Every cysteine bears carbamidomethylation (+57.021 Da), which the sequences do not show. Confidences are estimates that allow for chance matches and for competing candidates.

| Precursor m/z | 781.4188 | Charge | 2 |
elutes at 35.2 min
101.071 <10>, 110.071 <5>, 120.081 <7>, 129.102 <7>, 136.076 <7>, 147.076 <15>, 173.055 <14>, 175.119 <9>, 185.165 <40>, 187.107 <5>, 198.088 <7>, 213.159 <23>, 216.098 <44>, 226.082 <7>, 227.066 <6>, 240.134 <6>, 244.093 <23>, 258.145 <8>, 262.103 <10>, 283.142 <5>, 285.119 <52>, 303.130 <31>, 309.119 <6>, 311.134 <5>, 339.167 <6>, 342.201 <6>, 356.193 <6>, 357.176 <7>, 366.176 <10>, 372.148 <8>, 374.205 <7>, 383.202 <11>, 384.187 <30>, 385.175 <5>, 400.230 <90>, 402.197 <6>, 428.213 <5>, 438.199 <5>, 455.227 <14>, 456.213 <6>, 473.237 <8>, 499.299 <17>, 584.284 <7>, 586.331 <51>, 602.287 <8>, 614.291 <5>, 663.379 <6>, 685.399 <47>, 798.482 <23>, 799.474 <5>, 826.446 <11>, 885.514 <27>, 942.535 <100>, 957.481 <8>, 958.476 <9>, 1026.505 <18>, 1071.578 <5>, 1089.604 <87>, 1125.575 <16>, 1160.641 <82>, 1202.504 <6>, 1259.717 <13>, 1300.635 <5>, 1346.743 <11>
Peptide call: TNSVAFGSLVSVPGAR
Conf.: secure
Not ruled out: none close
Modifications: none; Formula: C68H112N20O22; Error: -1.9 ppm; Intensity explained: 76%; Cleavages seen: 12 of 15; Neutral mass: 1560.823 Da; Order not fixed by the main ion series: T1-N2, P13-A15
Peak identities:
y1	175.119
y4	400.230
y5	499.299
y6	586.331
y7	685.399
y8	798.482
y9	885.514
y10	942.535
y11	1089.604
y12	1160.641
y13	1259.717
y14	1346.743
b2	216.098
b3	303.130
b4	402.197
b5	473.237
y4-NH3	383.202
b2-H2O	198.088
b3-H2O	285.119
b4-H2O	384.187
b4-NH3	385.175
b5-H2O	455.227
b5-NH3	456.213
b6-H2O	602.287
a4	374.205
int. LV-CO	185.165
int. SV	187.107
int. LV	213.159
int. SVA-H2O	240.134
int. SVA	258.145
imm F	120.081

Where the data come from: organism=Toxoplasma gondii RH. The sample: strain: RH Δku80 TATi; material: tachyzoites; treatment: biotin; dose: 150 µM; time: 24 h; medium: ED1 medium in human foreskin fibroblasts; extract: streptavidin pulldown. Cleaved with trypsin. The spectra were recorded on Q Exactive.